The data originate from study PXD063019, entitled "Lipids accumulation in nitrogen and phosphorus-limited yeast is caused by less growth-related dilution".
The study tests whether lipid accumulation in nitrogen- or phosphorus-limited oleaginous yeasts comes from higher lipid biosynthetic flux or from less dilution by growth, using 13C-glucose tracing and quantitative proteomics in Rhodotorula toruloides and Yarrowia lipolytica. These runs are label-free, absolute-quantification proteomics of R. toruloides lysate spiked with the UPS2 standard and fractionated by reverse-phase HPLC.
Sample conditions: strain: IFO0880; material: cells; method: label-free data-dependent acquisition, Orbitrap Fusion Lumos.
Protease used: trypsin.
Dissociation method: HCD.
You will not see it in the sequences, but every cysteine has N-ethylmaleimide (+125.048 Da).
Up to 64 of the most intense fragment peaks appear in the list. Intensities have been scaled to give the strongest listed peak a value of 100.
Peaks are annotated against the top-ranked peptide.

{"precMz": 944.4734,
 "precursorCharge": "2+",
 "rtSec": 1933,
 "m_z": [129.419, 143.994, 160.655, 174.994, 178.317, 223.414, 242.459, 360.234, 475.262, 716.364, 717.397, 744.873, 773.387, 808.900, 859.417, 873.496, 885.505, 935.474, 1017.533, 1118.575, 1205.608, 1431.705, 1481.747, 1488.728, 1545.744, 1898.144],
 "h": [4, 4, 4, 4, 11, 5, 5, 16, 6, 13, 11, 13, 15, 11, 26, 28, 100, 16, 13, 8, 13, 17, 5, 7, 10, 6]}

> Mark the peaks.
y3 +GRK	360.234
y4 +D	475.262
y6 +EI	717.397
y10	1017.533
y11 +T	1118.575
y12 +S	1205.608
y14 +PE	1431.705
y14++	716.364
y15 +G	1488.728
y15++	744.873
y16 +G	1545.744
y16++	773.387
y17++ +A	808.900
y18++ +T	859.417
parent-H2O++	935.474

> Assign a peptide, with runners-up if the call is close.
- AVTAGGPESTGSGVEIDGRK, secure, 99%

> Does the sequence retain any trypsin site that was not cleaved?
Total missed: 1 (after R19).

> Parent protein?
BY PROTMAP: gi|472580369|gb|EMS18176.1| single-stranded DNA binding protein [Rhodosporidium toruloides NP11] gi|647402897|emb|CDR49083.1| RHTO0S23e00276g1_1 [Rhodosporidium toruloides] (FGENESH: predicted gene_5.184, A0A0K3CD13, Rhodotorula toruloides), residues 432 to 451 (not unique: other genes encoding it, 1).

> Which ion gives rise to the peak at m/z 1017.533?
m/z 1017.533 corresponds to y10, i.e. the last 10 residues (GSGVEIDGRK), charge 1+.

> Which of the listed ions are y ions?
y3, y4, y6, y10, y11, y12, y14, y15, y16, y17 and y18.